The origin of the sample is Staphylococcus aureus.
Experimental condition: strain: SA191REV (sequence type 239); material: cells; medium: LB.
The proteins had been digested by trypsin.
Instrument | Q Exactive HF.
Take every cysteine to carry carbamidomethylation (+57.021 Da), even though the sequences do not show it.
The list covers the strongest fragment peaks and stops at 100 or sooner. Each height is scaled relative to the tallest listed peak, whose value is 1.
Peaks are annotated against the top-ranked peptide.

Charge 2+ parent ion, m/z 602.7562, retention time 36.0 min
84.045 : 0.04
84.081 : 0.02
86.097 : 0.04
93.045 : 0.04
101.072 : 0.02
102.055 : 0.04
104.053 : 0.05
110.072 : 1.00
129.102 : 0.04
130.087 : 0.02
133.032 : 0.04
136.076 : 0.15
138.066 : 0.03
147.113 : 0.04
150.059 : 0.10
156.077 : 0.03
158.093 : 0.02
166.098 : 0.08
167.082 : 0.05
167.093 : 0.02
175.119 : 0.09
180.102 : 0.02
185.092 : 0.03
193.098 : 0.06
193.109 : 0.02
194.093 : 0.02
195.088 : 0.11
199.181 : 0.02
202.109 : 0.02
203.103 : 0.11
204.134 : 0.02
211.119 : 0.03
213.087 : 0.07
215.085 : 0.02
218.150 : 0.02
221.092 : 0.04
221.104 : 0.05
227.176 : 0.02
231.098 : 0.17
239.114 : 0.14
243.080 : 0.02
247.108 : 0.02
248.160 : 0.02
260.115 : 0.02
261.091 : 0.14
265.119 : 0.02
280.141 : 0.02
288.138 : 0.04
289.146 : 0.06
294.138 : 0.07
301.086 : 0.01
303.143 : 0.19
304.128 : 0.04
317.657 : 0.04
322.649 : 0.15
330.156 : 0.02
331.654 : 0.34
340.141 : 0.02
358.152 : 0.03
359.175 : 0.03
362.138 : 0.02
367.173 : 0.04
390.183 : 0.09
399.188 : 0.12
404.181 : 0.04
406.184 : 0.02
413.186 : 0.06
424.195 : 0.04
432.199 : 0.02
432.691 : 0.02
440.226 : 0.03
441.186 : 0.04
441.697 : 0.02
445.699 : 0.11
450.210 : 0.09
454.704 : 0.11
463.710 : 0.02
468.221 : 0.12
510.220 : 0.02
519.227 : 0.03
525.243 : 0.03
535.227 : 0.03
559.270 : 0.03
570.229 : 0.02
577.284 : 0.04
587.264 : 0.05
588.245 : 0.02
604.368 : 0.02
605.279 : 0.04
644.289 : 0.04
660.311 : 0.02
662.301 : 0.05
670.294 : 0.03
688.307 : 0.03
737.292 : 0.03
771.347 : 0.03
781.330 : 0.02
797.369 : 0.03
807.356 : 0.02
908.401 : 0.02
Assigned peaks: 150.059 y1, 737.292 y6, 239.114 b2, 468.221 b4, 605.279 b5, 303.143 b5++, 662.301 b6, 331.654 b6++, 413.186 b7++, 463.710 b8++, 261.091 y2-H2O, 362.138 y3-H2O, 221.104 b2-H2O, 450.210 b4-H2O, 587.264 b5-H2O, 294.138 b5-H2O++, 644.289 b6-H2O, 322.649 b6-H2O++, 807.356 b7-H2O, 404.181 b7-H2O++, 908.401 b8-H2O, 454.704 b8-H2O++, 519.227 b9-H2O++, 211.119 a2, 440.226 a4, 577.284 a5, 167.093 internal HG-CO, 185.092 internal TT-H2O, 193.098 internal GY-CO, 195.088 internal HG, 203.103 internal TT, 213.087 internal TE-H2O, 221.092 internal GY, 231.098 internal TE, 247.108 internal YT-H2O, 265.119 internal YT, 358.152 internal HGY, 367.173 internal TQH, 424.195 internal TQHG, 84.045 Imm-E-H2O, 101.072 Imm-Q, 102.055 Imm-E, 104.053 Imm-M, 110.072 Imm-H, 136.076 Imm-Y
Leading candidate: HTTQHGYTEM
Reliability: 99%
Other possibilities: -
Mods: none; Elemental formula: C50H73N15O18S; Calculated mass: 1203.4979 Da; Share of listed intensity explained: 69%; Cleavages seen: 7 of 9; From protein: Serine--tRNA ligase (serS, P61083); Termini: one end was not made by the enzyme